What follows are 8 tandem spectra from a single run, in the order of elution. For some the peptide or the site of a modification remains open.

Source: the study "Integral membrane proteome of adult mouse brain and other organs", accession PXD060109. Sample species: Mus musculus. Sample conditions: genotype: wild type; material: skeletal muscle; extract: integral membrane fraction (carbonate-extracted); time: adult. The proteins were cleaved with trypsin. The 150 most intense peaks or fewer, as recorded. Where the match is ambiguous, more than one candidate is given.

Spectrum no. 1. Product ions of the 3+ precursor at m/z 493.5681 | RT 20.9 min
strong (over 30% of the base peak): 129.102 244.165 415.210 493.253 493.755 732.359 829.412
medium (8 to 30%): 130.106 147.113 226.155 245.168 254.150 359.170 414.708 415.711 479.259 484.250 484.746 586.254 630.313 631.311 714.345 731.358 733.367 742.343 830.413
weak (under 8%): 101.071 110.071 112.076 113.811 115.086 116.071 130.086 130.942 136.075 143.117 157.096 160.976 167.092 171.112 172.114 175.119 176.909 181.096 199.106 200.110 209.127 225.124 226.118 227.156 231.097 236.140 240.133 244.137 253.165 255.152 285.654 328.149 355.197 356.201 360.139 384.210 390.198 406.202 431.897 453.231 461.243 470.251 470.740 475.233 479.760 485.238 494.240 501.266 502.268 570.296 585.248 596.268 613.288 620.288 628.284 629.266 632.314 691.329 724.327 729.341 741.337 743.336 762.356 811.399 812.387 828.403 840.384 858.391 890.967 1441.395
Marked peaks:
mz,ion
147.113,y1 +K
390.198,y3 +QD
620.288,y5 +TE
691.329,y6 +A
762.356,y7 +A
570.296,b4
285.654,b4++
359.170,b5++ +M(ox)
129.102,y1-H2O
130.086,y1-NH3
253.165,b2-NH3
101.071,imm(Q)
130.106,y1-H2O 13C
Candidate: IRD(cam)QM(ox)AATEQDK
Probability correct: 20%
Could also be: (cam)-IRDQM(ox)AATEQDK (15%)
Localization is not certain.
Precursor neutral mass: 1477.682 Da

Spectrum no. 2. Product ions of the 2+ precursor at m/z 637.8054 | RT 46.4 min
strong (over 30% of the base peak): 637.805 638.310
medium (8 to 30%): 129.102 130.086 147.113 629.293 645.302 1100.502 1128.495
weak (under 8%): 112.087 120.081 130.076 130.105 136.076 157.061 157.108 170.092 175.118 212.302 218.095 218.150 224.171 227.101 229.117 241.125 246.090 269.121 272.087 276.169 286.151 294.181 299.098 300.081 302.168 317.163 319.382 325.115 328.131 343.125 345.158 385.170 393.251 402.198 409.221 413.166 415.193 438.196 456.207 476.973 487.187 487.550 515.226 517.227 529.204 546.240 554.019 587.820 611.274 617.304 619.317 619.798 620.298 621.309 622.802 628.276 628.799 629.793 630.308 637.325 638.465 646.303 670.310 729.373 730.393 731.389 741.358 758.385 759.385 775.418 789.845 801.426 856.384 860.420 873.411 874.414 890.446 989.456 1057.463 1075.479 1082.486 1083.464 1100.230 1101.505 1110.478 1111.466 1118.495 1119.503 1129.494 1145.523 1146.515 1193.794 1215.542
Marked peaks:
mz,ion
147.113,y1 +K
218.150,y2 +A
402.198,y4 +D(-h2o)S
517.227,y5 +D
630.308,y6 +L
729.373,y7 +V
860.420,y8 +M
989.456,y9 +E
1118.495,y10 +E
286.151,b2 +RE
415.193,b3 +E
546.240,b4 +M
645.302,b5 +V
758.385,b6 +L
873.411,b7 +D
1057.463,b9 +D(-h2o)S
1128.495,b10 +A
129.102,y1-H2O
130.086,y1-NH3
385.170,y4-NH3
1100.502,y10-H2O
269.121,b2-NH3
529.204,b4-NH3
628.276,b5-NH3
741.358,b6-NH3
856.384,b7-NH3
1110.478,b10-H2O
1111.466,b10-NH3
617.304,a5
730.393,a6
628.799,parent-H2O++
629.293,parent-NH3++
637.805,parent++
229.117,internal-LD
300.081,internal-DD(-h2o)S
413.166,internal-LDD(-h2o)S
112.087,imm(R-NH3)
130.105,y1-H2O 13C
629.793,parent-NH3++ 13C
638.310,parent++ 13C
646.303,b5 13C
759.385,b6 13C
874.414,b7 13C
1101.505,y10-H2O 13C
1119.503,y10 13C
1129.494,b10 13C
Candidate: REEMVLDD(-h2o)SAK
Probability correct: 65%
Could also be: REEMVLDDS(-h2o)AK (20%)
Localization is not certain.
Precursor neutral mass: 1273.596 Da

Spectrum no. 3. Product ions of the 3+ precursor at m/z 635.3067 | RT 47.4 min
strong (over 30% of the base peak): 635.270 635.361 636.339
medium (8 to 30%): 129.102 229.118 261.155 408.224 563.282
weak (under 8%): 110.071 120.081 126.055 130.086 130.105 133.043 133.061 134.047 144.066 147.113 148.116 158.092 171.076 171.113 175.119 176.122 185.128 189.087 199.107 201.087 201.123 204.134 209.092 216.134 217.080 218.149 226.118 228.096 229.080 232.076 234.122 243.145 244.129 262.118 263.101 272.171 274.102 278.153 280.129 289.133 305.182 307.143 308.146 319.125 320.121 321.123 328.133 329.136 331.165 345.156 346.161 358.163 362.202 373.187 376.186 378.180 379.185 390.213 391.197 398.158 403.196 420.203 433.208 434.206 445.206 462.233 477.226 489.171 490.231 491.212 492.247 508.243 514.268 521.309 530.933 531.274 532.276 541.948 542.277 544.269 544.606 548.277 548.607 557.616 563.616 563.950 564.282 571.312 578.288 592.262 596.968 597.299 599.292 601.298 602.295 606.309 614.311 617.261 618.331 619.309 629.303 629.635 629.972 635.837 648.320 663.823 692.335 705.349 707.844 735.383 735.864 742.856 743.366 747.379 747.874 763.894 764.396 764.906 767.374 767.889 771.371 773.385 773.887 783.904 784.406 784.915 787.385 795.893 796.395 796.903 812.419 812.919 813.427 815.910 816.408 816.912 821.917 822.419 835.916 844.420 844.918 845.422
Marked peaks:
mz,ion
147.113,y1 +K
218.149,y2 +A
305.182,y3 +S
648.320,y6 +LDD
795.893,y13++
530.933,y13+++
844.420,y14++ +P
563.282,y14+++
596.968,y15+++ +T
217.080,b2 +DT
742.856,b12++
129.102,y1-H2O
130.086,y1-NH3
201.123,y2-NH3
763.894,y13-CH4SO++
787.385,y13-NH3++
812.419,y14-CH4SO++
578.288,b5-H2O
735.383,b6-NH3
189.087,a2
629.303,parent-H2O+++
130.105,y1-H2O 13C
148.116,y1 13C
563.616,y14+++ 13C
563.950,y14+++ 13C2
564.282,y14+++ 13C3
597.299,y15+++ 13C
629.635,parent-H2O+++ 13C
629.972,parent-H2O+++ 13C2
764.396,y13-CH4SO++ 13C
796.395,y13++ 13C
796.903,y13++ 13C2
812.919,y14-CH4SO++ 13C
813.427,y14-CH4SO++ 13C2
844.918,y14++ 13C
845.422,y14++ 13C2
Candidate: DTPPK(cam)REEM(ox)VLDDSAK
Probability correct: 50%
Could also be: DTPPKREE(cam)M(ox)VLDDSAK (10%); DTPPKRE(cam)EM(ox)VLDDSAK (10%); DTPPKREEM(ox)VLD(cam)DSAK (5%)
Localization is not certain.
Precursor neutral mass: 1902.898 Da

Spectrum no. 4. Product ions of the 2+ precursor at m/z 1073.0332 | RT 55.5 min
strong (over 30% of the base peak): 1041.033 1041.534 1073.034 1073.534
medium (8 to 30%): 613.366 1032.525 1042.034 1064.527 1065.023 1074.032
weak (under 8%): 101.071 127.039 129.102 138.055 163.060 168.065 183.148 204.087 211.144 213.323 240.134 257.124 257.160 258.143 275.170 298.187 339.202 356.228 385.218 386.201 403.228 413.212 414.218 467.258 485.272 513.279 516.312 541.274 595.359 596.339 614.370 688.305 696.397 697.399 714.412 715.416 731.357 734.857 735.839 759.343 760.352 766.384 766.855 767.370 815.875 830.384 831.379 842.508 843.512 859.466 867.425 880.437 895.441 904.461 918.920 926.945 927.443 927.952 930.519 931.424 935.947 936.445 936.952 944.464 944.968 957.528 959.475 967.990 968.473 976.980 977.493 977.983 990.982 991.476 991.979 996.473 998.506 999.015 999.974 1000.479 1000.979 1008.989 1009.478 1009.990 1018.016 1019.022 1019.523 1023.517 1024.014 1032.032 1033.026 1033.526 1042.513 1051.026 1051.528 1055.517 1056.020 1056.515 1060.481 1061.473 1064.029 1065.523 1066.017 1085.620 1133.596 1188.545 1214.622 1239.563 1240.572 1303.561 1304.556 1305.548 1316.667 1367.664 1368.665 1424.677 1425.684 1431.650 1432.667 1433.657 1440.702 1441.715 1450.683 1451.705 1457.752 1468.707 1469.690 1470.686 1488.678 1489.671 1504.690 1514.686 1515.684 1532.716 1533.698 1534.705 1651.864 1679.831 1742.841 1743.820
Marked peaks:
mz,ion
275.170,y2 +QK
403.228,y3 +Q
516.312,y4 +L
613.366,y5 +P
714.412,y6 +T
842.508,y7 +K
957.528,y8 +D
1214.622,y10 +EQ
1457.752,y13 +AAT
298.187,b2 +(fo)-IR
413.212,b3 +D
541.274,b4 +Q
688.305,b5 +M(ox)
759.343,b6 +A
830.384,b7 +A
931.424,b8 +T
1060.481,b9 +E
1188.545,b10 +Q
1303.561,b11 +D
1431.650,b12 +K
1532.716,b13 +T
766.855,b13++
1742.841,b15 +PL
935.947,b16++ +Q
999.974,b17++ +Q
129.102,y1-H2O
257.160,y2-H2O
258.143,y2-NH3
386.201,y3-NH3
596.339,y5-NH3
696.397,y6-H2O
766.384,b7-CH4SO
867.425,b8-CH4SO
996.473,b9-CH4SO
1239.563,b11-CH4SO
1468.707,b13-CH4SO
1514.686,b13-H2O
926.945,b16-H2O++
927.443,b16-NH3++
990.982,b17-H2O++
991.476,b17-NH3++
385.218,a3
513.279,a4
1041.033,parent-CH4SO++
1064.029,parent-H2O++
1064.527,parent-NH3++
1073.034,parent++
339.202,internal-PLQ
467.258,internal-PLQQ
101.071,imm(Q)
414.218,b3 13C
614.370,y5 13C
697.399,y6-H2O 13C
715.416,y6 13C
760.352,b6 13C
843.512,y7 13C
927.952,b16-NH3++ 13C
936.445,b16++ 13C
936.952,b16++ 13C2
991.979,b17-NH3++ 13C
1000.479,b17++ 13C
1000.979,b17++ 13C2
1041.534,parent-CH4SO++ 13C
1042.034,parent-CH4SO++ 13C2
1065.023,parent-NH3++ 13C
1065.523,parent-NH3++ 13C2
1066.017,parent-NH3++ 13C3
1073.534,parent++ 13C
1074.032,parent++ 13C2
1240.572,b11-CH4SO 13C
1304.556,b11 13C
1515.684,b13-H2O 13C
Candidate: (fo)-IRDQM(ox)AATEQDKTPLQQK
Probability correct: 75%
Precursor neutral mass: 2144.052 Da

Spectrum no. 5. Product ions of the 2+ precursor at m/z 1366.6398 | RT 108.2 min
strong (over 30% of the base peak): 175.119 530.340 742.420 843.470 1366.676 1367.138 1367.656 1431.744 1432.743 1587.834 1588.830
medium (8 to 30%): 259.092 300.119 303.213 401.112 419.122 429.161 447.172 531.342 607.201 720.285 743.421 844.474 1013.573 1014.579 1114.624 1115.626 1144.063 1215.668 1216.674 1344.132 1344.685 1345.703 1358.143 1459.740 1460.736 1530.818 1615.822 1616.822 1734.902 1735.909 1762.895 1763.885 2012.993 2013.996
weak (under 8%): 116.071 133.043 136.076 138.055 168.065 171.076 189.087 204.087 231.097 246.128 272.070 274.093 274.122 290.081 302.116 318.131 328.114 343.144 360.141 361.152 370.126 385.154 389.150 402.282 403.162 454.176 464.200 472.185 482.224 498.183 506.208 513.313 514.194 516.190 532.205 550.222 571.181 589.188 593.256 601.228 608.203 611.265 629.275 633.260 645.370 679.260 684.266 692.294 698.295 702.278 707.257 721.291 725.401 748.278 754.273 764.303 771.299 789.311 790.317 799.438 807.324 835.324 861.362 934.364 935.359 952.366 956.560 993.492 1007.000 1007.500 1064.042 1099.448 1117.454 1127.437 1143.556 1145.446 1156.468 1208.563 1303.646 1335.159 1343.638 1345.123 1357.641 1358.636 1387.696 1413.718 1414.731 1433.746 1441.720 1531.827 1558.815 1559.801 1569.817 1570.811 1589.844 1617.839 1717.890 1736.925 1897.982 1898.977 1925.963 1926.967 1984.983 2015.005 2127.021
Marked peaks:
mz,ion
175.119,y1 +R
303.213,y2 +K
402.282,y3 +V
530.340,y4 +Q
645.370,y5 +D
742.420,y6 +P
843.470,y7 +T
956.560,y8 +L
1013.573,y9 +G
1114.624,y10 +T
1215.668,y11 +T
1459.740,y13 +S(fo)E
1558.815,y14 +V
1615.822,y15 +G
1762.895,y16 +F
1925.963,y17 +Y
2012.993,y18 +S
1007.000,y18++
1143.556,y20++ +C(cam)L
189.087,b2 +ST
318.131,b3 +E
447.172,b4 +E
607.201,b5 +C(cam)
720.285,b6 +L
807.324,b7 +S
1117.454,b9 +YF
513.313,y4-NH3
725.401,y6-NH3
1441.720,y13-H2O
171.076,b2-H2O
300.119,b3-H2O
429.161,b4-H2O
589.188,b5-H2O
702.278,b6-H2O
789.311,b7-H2O
952.366,b8-H2O
1099.448,b9-H2O
1156.468,b10-H2O
692.294,a6
1357.641,parent-H2O++
231.097,internal-TE
246.128,internal-C(cam)L-CO
259.092,internal-EE
272.070,internal-EC(cam)-H2O
274.122,internal-C(cam)L
290.081,internal-EC(cam)
343.144,internal-C(cam)LS-H2O
360.141,internal-TEE
361.152,internal-C(cam)LS
385.154,internal-EC(cam)L-H2O
401.112,internal-EEC(cam)-H2O
403.162,internal-EC(cam)L
419.122,internal-EEC(cam)
532.205,internal-EEC(cam)L
133.043,imm(C(cam))
136.076,imm(Y)
531.342,y4 13C
608.203,b5 13C
721.291,b6 13C
743.421,y6 13C
790.317,b7-H2O 13C
844.474,y7 13C
1007.500,y18++ 13C
1014.579,y9 13C
1115.626,y10 13C
1144.063,y20++ 13C
1216.674,y11 13C
1358.143,parent-H2O++ 13C
1358.636,parent-H2O++ 13C2
1460.736,y13 13C
1616.822,y15 13C
1617.839,y15 13C2
1763.885,y16 13C
1926.967,y17 13C
2013.996,y18 13C
2015.005,y18 13C2
Candidate: STEEC(cam)LSYFGVS(fo)ETTGLTPDQVKR
Probability correct: 30%
Precursor neutral mass: 2731.265 Da

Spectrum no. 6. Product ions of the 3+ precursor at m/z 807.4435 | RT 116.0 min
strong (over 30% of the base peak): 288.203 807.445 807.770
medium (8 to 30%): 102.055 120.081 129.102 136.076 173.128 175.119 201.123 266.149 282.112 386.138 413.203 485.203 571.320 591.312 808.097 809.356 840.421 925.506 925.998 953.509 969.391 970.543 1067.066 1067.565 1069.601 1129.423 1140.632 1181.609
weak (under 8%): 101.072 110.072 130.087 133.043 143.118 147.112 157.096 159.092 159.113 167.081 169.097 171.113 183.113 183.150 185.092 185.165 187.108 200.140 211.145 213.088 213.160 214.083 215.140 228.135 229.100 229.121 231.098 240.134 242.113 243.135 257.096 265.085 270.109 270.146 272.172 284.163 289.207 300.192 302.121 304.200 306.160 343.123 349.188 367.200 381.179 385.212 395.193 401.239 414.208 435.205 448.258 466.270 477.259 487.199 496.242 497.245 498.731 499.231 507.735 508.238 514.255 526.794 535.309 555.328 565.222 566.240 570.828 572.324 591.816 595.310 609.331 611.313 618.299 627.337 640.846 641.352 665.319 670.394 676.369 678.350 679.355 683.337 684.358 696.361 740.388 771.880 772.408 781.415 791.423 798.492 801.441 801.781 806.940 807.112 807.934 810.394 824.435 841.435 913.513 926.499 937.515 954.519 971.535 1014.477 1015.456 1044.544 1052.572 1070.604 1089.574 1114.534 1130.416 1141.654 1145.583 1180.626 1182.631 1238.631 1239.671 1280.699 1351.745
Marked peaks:
mz,ion
175.119,y1 +R
288.203,y2 +I
571.320,y5 +PAD
670.394,y6 +V
798.492,y7 +K
913.513,y8 +D
970.543,y9 +G
1069.601,y10 +V
535.309,y10++
1140.632,y11 +A
570.828,y11++
555.328,b5
840.421,b8 +P(ox)GD
953.509,b9 +I
477.259,b9++
1052.572,b10 +V
526.794,b10++
1181.609,b11 +E
591.312,b11++
1280.699,b12 +V
640.846,b12++
1351.745,b13 +A
676.369,b13++
925.506,b18++
1067.066,b21++ +PAD
229.121,y4-NH3++
448.258,y8-H2O++
801.441,parent-H2O+++
807.445,parent+++
228.135,internal-AVG
270.146,internal-VP(ox)G
385.212,internal-GDIV
102.055,imm(E)
289.207,y2 13C
572.324,y5 13C
591.816,b11++ 13C
641.352,b12++ 13C
801.781,parent-H2O+++ 13C
954.519,b9 13C
1067.565,b21++ 13C
1070.604,y10 13C
Candidate: ARDIVP(ox)GDIVEVAVGDKVPADIR
Probability correct: 35%
Could also be: ARDIVP(ox)GDIVEVAVGDKVPADLR (35%)
The I/L forms fit the peaks equally well.
Precursor neutral mass: 2419.309 Da

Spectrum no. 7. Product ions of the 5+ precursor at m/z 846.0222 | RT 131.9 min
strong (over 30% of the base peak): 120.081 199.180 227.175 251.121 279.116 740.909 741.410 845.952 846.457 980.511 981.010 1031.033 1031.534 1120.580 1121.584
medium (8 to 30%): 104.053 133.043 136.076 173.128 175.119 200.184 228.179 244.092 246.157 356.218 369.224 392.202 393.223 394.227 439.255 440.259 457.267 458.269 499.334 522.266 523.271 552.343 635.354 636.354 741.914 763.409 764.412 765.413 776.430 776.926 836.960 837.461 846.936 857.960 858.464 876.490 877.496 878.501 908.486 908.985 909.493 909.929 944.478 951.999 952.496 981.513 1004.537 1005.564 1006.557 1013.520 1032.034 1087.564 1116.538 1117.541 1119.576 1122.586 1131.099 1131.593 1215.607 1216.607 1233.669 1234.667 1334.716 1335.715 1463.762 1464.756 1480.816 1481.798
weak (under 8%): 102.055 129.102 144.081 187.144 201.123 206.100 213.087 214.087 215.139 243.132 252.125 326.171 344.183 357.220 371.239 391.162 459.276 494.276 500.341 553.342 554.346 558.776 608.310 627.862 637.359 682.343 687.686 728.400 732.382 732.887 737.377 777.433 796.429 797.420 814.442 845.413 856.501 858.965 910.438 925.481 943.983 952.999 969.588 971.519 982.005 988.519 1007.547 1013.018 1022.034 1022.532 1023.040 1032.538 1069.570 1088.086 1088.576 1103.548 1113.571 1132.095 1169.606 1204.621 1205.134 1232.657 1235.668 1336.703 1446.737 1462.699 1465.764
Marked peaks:
mz,ion
175.119,y1 +R
371.239,y3 +PV
499.334,y4 +K
728.400,y6 +ND
856.501,y7 +K
969.588,y8 +L
627.862,y11++ +GEV
1480.816,y13 +PE
740.909,y13++
494.276,y13+++
776.430,y14++ +A
857.960,y15++ +Y
908.486,y16++ +T
951.999,y17++ +S
980.511,y18++ +G
1031.033,y19++ +T
687.686,y19+++
1087.564,y20++ +I
1131.099,y21++ +S
1204.621,y22++ +F
279.116,b2 +MF
392.202,b3 +I
944.478,b8
1116.538,b10 +GD
558.776,b10++
1215.607,b11 +V
608.310,b11++
909.929,b16++
1463.762,y13-NH3
971.519,y18-H2O++
1022.034,y19-H2O++
1022.532,y19-NH3++
251.121,a2
173.128,internal-SL-CO
187.144,internal-IT-CO
199.180,internal-II-CO
201.123,internal-SL
215.139,internal-IT
227.175,internal-II
244.092,internal-NE
391.162,internal-NEF
102.055,imm(E)
104.053,imm(M)
120.081,imm(F)
133.043,imm(C(cam))
136.076,imm(Y)
200.184,internal-II-CO 13C
228.179,internal-II 13C
252.125,a2 13C
500.341,y4 13C
741.410,y13++ 13C
741.914,y13++ 13C2
776.926,y14++ 13C
777.433,y14++ 13C2
858.464,y15++ 13C
858.965,y15++ 13C2
908.985,y16++ 13C
909.493,y16++ 13C2
910.438,b16++ 13C
952.496,y17++ 13C
952.999,y17++ 13C2
981.010,y18++ 13C
981.513,y18++ 13C2
1023.040,y19-NH3++ 13C
1031.534,y19++ 13C
1032.034,y19++ 13C2
1032.538,y19++ 13C3
1117.541,b10 13C
1131.593,y21++ 13C
1132.095,y21++ 13C2
1205.134,y22++ 13C
1216.607,b11 13C
Candidate: MFIID(-h2o)KVDGDVC(cam)SLNEFSITGSTYAPEGEVLKNDKPVR
Probability correct: 40%
Could also be: MFIIDKVD(-h2o)GDVC(cam)SLNEFSITGSTYAPEGEVLKNDKPVR (40%); MFIIDKVDGD(-h2o)VC(cam)SLNEFSITGSTYAPEGEVLKNDKPVR (10%)
Localization is not certain.
Precursor neutral mass: 4225.075 Da

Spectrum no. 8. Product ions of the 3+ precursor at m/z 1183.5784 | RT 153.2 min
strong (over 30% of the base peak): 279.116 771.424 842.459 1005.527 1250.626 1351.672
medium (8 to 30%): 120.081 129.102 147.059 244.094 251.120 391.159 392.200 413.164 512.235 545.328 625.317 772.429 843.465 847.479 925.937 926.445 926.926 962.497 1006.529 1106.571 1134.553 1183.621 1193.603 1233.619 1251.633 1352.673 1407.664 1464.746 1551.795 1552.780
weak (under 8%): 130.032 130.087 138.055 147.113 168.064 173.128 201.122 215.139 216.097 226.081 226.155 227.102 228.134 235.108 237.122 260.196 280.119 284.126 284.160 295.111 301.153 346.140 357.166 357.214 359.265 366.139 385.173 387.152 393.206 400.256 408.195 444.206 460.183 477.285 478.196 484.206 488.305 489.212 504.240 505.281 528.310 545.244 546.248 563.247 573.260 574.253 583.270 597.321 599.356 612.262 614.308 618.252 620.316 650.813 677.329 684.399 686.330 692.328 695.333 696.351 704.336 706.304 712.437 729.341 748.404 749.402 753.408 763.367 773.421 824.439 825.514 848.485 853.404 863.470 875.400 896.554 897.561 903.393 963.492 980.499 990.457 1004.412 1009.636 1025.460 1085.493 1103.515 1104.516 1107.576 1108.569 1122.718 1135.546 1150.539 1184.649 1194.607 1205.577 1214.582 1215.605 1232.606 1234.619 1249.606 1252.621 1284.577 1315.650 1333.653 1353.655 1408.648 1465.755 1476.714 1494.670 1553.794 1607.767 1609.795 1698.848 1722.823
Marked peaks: no assignments
Candidate: unidentified
Precursor neutral mass: 3547.713 Da